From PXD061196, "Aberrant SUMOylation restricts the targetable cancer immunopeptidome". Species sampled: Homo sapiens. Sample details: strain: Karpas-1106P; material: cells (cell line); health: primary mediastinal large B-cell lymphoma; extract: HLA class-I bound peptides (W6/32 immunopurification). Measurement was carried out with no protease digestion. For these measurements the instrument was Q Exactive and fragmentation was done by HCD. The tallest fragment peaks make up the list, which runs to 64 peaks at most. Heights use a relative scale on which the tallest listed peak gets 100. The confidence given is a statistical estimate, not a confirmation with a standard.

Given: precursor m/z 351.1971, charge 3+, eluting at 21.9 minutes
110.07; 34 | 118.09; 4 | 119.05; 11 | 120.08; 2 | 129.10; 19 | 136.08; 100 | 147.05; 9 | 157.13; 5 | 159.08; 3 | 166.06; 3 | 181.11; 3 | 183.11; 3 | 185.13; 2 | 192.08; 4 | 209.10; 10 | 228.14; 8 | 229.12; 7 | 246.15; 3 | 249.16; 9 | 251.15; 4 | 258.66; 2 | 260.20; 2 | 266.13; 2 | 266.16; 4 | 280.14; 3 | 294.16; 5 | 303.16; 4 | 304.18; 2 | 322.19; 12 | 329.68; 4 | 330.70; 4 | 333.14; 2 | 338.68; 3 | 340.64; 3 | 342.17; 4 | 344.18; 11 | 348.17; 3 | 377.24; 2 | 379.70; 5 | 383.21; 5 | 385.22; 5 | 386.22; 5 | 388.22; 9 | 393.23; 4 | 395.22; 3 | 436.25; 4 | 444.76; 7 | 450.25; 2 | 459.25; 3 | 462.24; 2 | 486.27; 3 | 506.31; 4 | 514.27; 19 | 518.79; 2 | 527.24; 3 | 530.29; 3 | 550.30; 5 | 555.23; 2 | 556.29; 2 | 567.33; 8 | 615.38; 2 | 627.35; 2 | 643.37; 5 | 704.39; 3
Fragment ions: 136.08 (imm(Y)), 110.07 (imm(H)), 322.19 (int(LAH)), 344.18 (y6-NH3++), 209.10 (int(AH)), 249.16 (a2), 388.22 (y7++), 228.14 (y2-H2O), 567.33 (y5), 444.76 (y8++), 229.12 (y2-NH3), 550.30 (y5-NH3), 379.70 (y7-NH3++), 157.13 (int(LA-CO)), 383.21 (y3), 393.23 (int(LAHA)), 436.25 (y8-NH3++), 118.09 (y1), 251.15 (int(IH)), 704.39 (y6), 246.15 (y2), 181.11 (int(AH-CO)), 459.25 (int(HAIH)), 280.14 (int(AHA)), 450.25 (int(AIHQ)), 185.13 (int(LA)), 266.13 (int(HQ)), 556.29 (b5)
Candidate: YLAHAIHQV
Confidence in the match: 99%
Alternatives: none in contention
Modifications: none; Error: +8.0 ppm; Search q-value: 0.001; Protein: Aspartate aminotransferase, mitochondrial (GOT2, P00505); Residues: 420-428; Measured neutral mass: 1050.569 Da; Residues the ladder does not order: none